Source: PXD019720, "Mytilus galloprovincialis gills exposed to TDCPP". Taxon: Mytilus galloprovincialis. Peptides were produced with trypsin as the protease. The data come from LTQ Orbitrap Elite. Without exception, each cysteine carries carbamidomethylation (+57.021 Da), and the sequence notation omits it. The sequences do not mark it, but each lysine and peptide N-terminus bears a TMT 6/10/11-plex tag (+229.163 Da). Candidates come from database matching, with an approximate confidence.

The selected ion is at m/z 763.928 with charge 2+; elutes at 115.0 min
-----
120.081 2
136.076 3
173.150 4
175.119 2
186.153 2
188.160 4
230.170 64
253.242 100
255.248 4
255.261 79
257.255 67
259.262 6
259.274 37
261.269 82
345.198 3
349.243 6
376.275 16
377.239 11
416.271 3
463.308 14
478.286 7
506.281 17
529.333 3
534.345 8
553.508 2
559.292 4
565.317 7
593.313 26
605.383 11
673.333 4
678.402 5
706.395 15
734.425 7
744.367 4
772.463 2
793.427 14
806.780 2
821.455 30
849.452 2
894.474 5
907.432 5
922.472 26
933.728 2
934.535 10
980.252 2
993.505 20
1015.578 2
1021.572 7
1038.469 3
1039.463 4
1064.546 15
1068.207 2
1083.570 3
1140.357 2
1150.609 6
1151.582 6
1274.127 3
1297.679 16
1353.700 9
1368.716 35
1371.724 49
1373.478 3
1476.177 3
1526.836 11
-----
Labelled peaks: {"376.275": "y1+", "463.308": "y2+", "534.345": "y3+", "605.383": "y4+", "734.425": "y5+", "821.455": "y6+", "934.535": "y7+", "1021.572": "y8+", "1150.609": "y9+", "377.239": "b1+", "506.281": "b2+", "593.313": "b3+", "706.395": "b4+", "793.427": "b5+", "922.472": "b6+", "993.505": "b7+", "1064.546": "b8+", "1151.582": "b9+", "349.243": "a1+", "478.286": "a2+", "565.317": "a3+", "678.402": "a4+", "894.474": "a6+", "120.081": "F immonium", "230.170": "whole tag"}
Best match: FESISEAASK
Confidence in the match: secure, 99%
Elemental formula: C62[13C]8H113N13[15N]2O22; Explained intensity: 38%; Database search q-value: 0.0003; Organism: Mytilus galloprovincialis; Order taken from the database: none